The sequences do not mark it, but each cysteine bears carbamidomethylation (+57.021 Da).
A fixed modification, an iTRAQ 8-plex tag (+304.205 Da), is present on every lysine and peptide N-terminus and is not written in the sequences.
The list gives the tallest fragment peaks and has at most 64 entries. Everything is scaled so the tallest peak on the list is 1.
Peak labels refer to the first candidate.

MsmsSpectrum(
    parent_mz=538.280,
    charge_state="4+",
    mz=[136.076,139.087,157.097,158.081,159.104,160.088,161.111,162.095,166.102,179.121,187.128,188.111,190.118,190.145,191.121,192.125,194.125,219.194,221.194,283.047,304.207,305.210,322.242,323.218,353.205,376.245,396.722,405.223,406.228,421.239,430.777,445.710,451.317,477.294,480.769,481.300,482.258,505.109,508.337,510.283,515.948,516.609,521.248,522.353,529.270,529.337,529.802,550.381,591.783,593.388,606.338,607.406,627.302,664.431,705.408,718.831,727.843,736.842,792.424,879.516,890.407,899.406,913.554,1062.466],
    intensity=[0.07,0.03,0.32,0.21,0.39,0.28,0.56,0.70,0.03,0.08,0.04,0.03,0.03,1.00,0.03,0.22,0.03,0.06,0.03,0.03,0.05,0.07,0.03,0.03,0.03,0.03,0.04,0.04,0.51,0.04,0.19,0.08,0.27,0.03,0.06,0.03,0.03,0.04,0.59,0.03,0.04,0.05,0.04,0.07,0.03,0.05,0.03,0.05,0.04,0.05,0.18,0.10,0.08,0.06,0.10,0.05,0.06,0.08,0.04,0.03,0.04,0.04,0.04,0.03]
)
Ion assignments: 304.207 = y_3^2, 305.210 = whole tag, 376.245 = b_1, 451.317 = y_1, 477.294 = b_2, 508.337 = y_2, 606.338 = b_3, 607.406 = y_3, 705.408 = b_4, 879.516 = y_7
Likeliest peptide: ATEVSSSM(ox)SASGGAVGK (prob. 0.90)
Elemental formula: C74[13C]14H152N24[15N]2O33S
Calculated monoisotopic mass: 2149.1146 Da
Bonds covered: 8 of 16
Source protein: glutathione gamma-glutamylcysteinyltransferase (PHATRDRAFT_50006, B7GCL1)
Measured neutral mass: 2149.091 Da
Residues whose order the peaks leave open: S5-A10, S11-A14

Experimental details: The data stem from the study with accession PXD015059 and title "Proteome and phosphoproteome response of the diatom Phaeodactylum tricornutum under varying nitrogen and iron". The biological material was derived from Phaeodactylum tricornutum. Sample details: material: cells. Protease used: trypsin. The data come from LTQ Orbitrap Velos.